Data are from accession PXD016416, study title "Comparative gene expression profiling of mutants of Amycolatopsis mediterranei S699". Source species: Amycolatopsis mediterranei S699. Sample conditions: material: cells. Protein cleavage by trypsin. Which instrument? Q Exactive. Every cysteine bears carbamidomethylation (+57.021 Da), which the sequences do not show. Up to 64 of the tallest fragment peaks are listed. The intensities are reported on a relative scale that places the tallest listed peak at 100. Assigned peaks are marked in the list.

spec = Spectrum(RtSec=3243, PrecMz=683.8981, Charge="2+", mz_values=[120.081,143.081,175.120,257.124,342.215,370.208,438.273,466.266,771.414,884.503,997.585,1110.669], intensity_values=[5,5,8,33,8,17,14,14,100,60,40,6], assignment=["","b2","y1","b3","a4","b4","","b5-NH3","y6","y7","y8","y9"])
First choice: AANLLLPAWLER
Probability correct: 99%
Mods: none | Error: +3.5 ppm | Backbone bonds with an ion: 6 of 11 | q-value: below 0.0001 | Species: Amycolatopsis mediterranei | Order not shown by the fragments: P7-E11